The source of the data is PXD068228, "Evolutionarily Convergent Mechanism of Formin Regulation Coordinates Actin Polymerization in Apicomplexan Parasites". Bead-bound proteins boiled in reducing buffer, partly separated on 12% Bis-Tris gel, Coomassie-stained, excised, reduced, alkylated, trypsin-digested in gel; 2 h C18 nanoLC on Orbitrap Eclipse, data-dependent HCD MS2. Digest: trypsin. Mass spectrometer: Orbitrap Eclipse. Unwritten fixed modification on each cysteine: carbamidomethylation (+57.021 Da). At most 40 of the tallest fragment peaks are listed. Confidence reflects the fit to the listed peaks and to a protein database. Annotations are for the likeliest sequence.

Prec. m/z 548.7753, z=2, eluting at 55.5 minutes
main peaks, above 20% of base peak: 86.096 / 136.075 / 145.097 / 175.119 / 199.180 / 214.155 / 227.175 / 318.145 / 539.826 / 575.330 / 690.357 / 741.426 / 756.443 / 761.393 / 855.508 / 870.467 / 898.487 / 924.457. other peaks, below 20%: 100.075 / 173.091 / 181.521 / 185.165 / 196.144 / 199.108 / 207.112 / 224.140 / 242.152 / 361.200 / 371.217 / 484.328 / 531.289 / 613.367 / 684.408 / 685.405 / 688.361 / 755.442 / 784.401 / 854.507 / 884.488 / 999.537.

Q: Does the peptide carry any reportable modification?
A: No reportable modification.

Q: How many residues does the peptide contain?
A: Residue count: 9.

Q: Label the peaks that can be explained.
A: 761.393 (y6); 136.075 (immonium Y); 924.457 (y7); 690.357 (y5); 86.096 (immonium L/I); 575.330 (y4); 145.097 (a2); 175.119 (y1); 318.145 (b3-H2O); 173.091 (b2); 361.200 (y2)

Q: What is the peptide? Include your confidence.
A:
1. ATYADTIWR - very strong
Likely co-fragmented peptide: QIVAAEVPLR (2+), giving 242.152 (b2); 613.367 (y5); 684.408 (y6); 755.442 (y7); 854.507 (y8)